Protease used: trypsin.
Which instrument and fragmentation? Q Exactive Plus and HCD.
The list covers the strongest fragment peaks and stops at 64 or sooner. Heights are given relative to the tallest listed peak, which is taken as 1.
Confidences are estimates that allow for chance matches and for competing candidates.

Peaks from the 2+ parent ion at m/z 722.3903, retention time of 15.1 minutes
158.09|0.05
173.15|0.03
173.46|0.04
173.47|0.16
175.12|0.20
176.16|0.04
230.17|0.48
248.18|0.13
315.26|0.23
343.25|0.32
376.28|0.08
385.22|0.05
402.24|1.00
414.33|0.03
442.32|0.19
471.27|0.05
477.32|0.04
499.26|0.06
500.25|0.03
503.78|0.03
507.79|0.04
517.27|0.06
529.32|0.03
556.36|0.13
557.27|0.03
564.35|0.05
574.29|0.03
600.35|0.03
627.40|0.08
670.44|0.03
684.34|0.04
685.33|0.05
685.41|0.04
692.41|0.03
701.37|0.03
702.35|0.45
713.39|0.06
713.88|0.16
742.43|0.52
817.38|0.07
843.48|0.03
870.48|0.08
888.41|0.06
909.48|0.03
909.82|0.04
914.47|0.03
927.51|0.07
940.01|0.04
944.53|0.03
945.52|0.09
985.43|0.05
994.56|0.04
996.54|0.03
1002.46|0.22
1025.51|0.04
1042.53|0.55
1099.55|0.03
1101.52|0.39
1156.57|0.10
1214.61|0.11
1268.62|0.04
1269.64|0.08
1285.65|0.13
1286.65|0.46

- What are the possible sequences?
  (+229.16)-IVNADQGN(+0.98)GGLR 0.99

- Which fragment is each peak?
  175.12,y1
402.24,y4
517.27,y5
574.29,y6
702.35,y7
817.38,y8
888.41,y9
1002.46,y10
1101.52,y11
343.25,b1
442.32,b2
556.36,b3
627.40,b4
742.43,b5
870.48,b6
927.51,b7
1042.53,b8
1099.55,b9
1156.57,b10
158.09,y1-NH3
385.22,y4-NH3
500.25,y5-NH3
557.27,y6-NH3
685.33,y7-NH3
985.43,y10-NH3
1025.51,b8-NH3
315.26,a1
414.33,a2
713.39,p-H2O^2+
713.88,p-NH3^2+
230.17,cleaved tag

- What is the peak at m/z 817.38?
  The peak at m/z 817.38 is assigned to y8, which represents the last 8 residues (DQGNGGLR), charge 1+.

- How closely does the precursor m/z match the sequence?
  m/z calculated: 722.3913. Resulting error: -1.4 ppm.

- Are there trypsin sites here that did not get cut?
  None present.